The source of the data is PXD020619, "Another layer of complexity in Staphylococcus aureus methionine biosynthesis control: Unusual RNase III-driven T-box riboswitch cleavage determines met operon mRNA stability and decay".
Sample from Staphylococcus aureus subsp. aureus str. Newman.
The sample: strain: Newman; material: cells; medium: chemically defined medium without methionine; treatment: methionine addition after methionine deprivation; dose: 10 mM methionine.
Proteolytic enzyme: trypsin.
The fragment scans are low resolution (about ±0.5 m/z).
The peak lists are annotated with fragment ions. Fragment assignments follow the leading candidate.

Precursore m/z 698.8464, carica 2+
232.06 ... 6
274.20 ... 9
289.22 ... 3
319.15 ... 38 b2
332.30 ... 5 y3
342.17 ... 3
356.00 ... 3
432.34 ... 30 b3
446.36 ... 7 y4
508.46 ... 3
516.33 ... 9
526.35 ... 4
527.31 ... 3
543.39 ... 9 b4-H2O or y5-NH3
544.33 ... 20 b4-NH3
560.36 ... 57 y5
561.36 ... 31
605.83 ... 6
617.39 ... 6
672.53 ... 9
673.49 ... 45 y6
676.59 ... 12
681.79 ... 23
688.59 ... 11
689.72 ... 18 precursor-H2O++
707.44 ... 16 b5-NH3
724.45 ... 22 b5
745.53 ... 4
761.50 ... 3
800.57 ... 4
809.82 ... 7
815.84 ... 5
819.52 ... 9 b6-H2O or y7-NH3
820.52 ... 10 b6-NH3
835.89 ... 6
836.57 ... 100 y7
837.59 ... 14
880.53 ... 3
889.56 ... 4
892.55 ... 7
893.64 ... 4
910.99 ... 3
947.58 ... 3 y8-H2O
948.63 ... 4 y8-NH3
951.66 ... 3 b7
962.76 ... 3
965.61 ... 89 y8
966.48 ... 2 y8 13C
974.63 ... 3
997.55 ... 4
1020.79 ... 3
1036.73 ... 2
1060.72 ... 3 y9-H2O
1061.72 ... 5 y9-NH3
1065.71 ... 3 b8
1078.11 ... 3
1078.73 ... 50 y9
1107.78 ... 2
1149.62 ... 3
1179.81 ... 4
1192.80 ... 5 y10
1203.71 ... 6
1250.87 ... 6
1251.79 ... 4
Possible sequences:
1. (cam)-FNLEYINNNAK [leaning, 80%]